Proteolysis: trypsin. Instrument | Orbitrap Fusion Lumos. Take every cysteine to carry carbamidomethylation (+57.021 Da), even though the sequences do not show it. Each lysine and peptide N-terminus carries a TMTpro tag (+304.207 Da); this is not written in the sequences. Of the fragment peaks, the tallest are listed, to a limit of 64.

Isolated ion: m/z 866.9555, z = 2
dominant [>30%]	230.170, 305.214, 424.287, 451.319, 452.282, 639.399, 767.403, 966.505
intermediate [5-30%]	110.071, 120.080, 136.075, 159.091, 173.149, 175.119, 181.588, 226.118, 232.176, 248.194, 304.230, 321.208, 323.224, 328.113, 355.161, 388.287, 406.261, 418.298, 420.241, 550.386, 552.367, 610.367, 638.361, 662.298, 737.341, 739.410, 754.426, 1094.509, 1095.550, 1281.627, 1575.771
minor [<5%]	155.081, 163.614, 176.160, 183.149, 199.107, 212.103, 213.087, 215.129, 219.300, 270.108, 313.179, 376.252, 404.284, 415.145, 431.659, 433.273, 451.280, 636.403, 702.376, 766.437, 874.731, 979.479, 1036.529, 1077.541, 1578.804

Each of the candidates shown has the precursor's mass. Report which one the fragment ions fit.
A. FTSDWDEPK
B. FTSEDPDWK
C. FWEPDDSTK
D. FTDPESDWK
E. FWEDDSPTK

C

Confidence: 0.99
Ions assigned: 451.32 is y1, 552.37 is y2, 639.40 is y3, 754.43 is y4, 966.51 is y6, 1095.55 is y7, 1281.63 is y8, 452.28 is b1, 638.36 is b2, 767.40 is b3, 979.48 is b5, 1094.51 is b6, 1077.54 is y7-18, 424.29 is a1, 610.37 is a2, 739.41 is a3, 213.09 is int. PD, 328.11 is int. PDD, 415.15 is int. PDDS, 120.08 is imm. F, 159.09 is imm. W, 305.21 is intact tag